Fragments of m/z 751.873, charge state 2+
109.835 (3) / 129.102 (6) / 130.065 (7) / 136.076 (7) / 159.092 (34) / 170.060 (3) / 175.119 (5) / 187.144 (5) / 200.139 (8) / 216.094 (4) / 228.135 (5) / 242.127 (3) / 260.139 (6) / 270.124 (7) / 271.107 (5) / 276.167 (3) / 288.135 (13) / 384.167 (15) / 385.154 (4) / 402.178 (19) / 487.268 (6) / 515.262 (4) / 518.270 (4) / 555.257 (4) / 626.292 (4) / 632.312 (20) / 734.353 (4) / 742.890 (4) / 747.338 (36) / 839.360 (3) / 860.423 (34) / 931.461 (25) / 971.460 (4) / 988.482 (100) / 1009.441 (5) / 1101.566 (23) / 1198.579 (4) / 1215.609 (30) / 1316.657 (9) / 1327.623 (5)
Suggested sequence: WTNLGAIDNNQTR
Confidence in the match: 0.99
Calculated monoisotopic mass: 1501.7274 Da | Intensity explained: 87% | Bonds covered: 11 of 12 | From protein: Fumarate reductase/succinate dehydrogenase flavoprotein domain protein (Celly_1790, F0RBX9) | Location: 593-605 | Measured neutral mass: 1501.731 Da | Residues the ladder does not order: N10-Q11
Peaks accounted for:
109.835 (3) n/a / 129.102 (6) n/a / 130.065 (7) n/a / 136.076 (7) n/a / 159.092 (34) imm W / 170.060 (3) n/a / 175.119 (5) y1 / 187.144 (5) n/a / 200.139 (8) internal-NL-CO / 216.094 (4) n/a / 228.135 (5) internal-NL / 242.127 (3) n/a / 260.139 (6) a2 / 270.124 (7) b2-H2O / 271.107 (5) n/a / 276.167 (3) y2 / 288.135 (13) b2 / 384.167 (15) b3-H2O / 385.154 (4) b3-NH3 / 402.178 (19) b3 / 487.268 (6) a4 / 515.262 (4) b4 / 518.270 (4) y4 / 555.257 (4) b5-NH3 / 626.292 (4) b6-NH3 / 632.312 (20) y5 / 734.353 (4) n/a / 742.890 (4) n/a / 747.338 (36) y6 / 839.360 (3) n/a / 860.423 (34) y7 / 931.461 (25) y8 / 971.460 (4) y9-NH3 / 988.482 (100) y9 / 1009.441 (5) n/a / 1101.566 (23) y10 / 1198.579 (4) y11-NH3 / 1215.609 (30) y11 / 1316.657 (9) y12 / 1327.623 (5) n/a

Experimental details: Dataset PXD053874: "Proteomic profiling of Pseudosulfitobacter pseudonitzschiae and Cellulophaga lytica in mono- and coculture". The study's record names Cellulophaga lytica and Pseudosulfitobacter pseudonitzschiae. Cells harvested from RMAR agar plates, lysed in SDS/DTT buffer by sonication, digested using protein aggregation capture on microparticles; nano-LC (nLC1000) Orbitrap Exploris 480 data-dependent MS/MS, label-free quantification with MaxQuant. The sample: material: cells from agar colonies; medium: RMAR agar (1.2% agar). Digestion enzyme: trypsin. The peptide ions were fragmented by HCD; the mass spectrometer was Orbitrap Exploris 480.